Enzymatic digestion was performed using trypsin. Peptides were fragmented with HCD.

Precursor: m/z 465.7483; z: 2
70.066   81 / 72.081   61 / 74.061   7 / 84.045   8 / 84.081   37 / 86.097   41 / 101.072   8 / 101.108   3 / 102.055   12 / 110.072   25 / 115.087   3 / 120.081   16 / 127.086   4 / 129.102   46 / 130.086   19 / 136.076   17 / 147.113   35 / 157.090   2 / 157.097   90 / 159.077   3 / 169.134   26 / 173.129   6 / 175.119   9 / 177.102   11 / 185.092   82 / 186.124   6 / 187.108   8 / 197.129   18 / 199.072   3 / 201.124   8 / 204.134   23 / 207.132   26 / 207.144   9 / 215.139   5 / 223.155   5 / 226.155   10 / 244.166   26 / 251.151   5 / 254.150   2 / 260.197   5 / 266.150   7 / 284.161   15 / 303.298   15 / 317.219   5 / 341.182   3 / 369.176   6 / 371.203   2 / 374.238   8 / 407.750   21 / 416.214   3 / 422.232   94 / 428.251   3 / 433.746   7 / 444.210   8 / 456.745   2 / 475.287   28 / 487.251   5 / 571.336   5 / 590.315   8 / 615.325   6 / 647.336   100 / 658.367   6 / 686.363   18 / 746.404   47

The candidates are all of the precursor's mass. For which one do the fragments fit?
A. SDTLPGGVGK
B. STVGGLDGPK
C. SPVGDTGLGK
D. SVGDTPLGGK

Choice C, SPVGDTGLGK.

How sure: secure
Matched peaks: 647.336 [y7], 422.232 [y9^2], 157.097 [a2], 185.092 [b2], 70.066 [imm(P)], 72.081 [imm(V)], 746.404 [y8], 129.102 [y1-H2O], 86.097 [imm(L/I)], 84.081 [imm(K-NH3)], 147.113 [y1], 475.287 [y5], 169.134 [int PV-CO], 204.134 [y2], 130.086 [y1-NH3], 197.129 [int PV], 284.161 [b3], 590.315 [y6], 374.238 [y4], 187.108 [y2-NH3], 266.150 [b3-H2O], 74.061 [imm(T)], 186.124 [y2-H2O], 369.176 [int PVGD], 317.219 [y3], 341.182 [b4], 101.108 [imm(K)], 159.077 [int TG], 254.150 [int PVG], 456.745 [precursor-H2O^2]